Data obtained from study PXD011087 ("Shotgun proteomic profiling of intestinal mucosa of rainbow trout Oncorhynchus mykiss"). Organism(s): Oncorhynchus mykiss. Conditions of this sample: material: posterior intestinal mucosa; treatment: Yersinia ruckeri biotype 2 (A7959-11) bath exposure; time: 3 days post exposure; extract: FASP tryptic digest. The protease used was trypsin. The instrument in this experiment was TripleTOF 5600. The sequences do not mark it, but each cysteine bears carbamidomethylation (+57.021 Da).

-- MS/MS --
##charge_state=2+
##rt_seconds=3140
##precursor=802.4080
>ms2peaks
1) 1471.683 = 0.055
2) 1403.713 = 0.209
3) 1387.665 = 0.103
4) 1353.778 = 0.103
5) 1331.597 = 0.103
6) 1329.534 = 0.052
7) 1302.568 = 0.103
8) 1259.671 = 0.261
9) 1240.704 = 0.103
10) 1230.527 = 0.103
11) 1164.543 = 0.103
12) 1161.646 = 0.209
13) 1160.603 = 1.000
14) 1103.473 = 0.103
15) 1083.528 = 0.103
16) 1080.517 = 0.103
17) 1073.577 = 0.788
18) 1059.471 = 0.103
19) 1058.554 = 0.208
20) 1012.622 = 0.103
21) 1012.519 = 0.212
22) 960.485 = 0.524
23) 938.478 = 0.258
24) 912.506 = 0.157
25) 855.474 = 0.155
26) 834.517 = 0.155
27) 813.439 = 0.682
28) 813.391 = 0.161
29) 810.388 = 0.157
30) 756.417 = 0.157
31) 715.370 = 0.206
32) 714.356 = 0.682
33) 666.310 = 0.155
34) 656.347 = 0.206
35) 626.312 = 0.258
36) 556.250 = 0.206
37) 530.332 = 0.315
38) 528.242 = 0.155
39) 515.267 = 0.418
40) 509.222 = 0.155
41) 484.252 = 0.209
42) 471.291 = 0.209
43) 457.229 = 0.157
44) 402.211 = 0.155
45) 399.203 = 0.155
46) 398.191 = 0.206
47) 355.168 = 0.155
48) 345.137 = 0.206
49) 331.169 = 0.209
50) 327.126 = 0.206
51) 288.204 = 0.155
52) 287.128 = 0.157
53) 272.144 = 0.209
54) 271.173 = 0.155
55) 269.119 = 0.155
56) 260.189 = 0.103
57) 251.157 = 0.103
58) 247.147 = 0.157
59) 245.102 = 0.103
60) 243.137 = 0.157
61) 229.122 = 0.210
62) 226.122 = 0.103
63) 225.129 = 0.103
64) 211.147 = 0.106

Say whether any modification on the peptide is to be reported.
None.

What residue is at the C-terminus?
Arginine, symbol R.

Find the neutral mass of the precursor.
1602.801 Da [(m/z − 1.00728) × 2].

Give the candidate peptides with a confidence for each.
AEGSVSLFVAQNPER
Confidence: high, 99%
Lower-ranked matches: none found

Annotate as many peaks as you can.
b4-18: 327.126
b4: 345.137
y4: 515.267
b7-18: 626.312
y6: 714.356
y8: 960.485
y9: 1073.577
y10: 1160.603
y11: 1259.671
y13: 1403.713